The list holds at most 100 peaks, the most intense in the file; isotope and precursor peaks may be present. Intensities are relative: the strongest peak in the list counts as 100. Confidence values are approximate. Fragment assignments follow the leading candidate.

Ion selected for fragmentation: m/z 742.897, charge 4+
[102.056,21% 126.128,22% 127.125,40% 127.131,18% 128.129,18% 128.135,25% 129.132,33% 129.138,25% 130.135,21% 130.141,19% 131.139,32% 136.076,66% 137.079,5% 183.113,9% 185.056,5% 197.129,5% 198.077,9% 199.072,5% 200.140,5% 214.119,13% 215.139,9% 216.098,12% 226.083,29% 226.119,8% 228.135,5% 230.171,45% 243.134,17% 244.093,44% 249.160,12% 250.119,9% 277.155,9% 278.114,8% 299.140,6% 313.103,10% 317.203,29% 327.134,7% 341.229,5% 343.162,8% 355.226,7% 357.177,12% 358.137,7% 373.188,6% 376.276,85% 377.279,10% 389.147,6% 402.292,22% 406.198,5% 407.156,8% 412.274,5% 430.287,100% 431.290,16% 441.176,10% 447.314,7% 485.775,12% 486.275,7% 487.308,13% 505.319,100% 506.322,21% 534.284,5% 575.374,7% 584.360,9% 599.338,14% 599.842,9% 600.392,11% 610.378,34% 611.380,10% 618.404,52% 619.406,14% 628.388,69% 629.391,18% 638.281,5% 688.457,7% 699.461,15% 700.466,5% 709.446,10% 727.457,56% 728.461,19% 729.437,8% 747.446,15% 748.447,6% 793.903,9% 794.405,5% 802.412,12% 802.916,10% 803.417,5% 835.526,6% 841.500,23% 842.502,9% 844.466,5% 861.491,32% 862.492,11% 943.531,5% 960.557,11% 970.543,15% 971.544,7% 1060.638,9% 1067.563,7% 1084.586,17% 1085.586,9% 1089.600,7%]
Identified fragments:
imm(E)	102.056
reporter	126.128
reporter	127.125
reporter	127.131
reporter	128.129
reporter	128.135
reporter	129.132
reporter	129.138
reporter	130.135
reporter	130.141
reporter	131.139
imm(Y)	136.076
imm(Y) 13C	137.079
NL-CO internal	200.140
VN internal	214.119
LE-CO internal	215.139
NE-CO internal	216.098
NE-H2O internal	226.083
NL internal	228.135
tag ion	230.171
LE internal	243.134
NE internal	244.093
YL-CO internal	249.160
NY-CO internal	250.119
YL internal	277.155
NY internal	278.114
YY-CO internal	299.140
b1	317.203
YY internal	327.134
VNE internal	343.162
ENL internal	357.177
NEN internal	358.137
y1	376.276
y1 13C	377.279
ENY-H2O internal	389.147
a2	402.292
YLE internal	406.198
ENY internal	407.156
b2-H2O	412.274
b2	430.287
b2 13C	431.290
NYY internal	441.176
y2-H2O	487.308
y2	505.319
y2 13C	506.322
y3-H2O	600.392
b4-H2O	610.378
b4-H2O 13C	611.380
y3	618.404
y3 13C	619.406
b4	628.388
b4 13C	629.391
a5	699.461
a5 13C	700.466
b5-H2O	709.446
b5	727.457
b5 13C	728.461
y4-H2O	729.437
y4	747.446
y4 13C	748.447
b6	841.500
b6 13C	842.502
y5-NH3	844.466
y5	861.491
y5 13C	862.492
y6-NH3	943.531
y6	960.557
b7	970.543
b7 13C	971.544
b8-NH3	1067.563
b8	1084.586
b8 13C	1085.586
y7	1089.600
Proposed peptide: [TMT6plex]-SIPTVNENLENYYLEVNELEK[TMT6plex] (99%)
Modified residues: a TMT 6/10/11-plex tag on the N-terminus and a TMT 6/10/11-plex tag on K21
Elemental formula: C127[13C]8H212N28[15N]2O44
Theoretical neutral mass: 2967.5483 Da
Matched intensity: 88%
Protein: Lumican (Lum, P51885)
Location: 268-288
Order not fixed by the main ion series: P3-T4, L9-L14

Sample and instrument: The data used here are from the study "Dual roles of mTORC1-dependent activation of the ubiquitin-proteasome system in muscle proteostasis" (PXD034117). Species: Mus musculus. Sample conditions: material: skeletal muscle. Digestion: trypsin. Spectra from Q Exactive HF.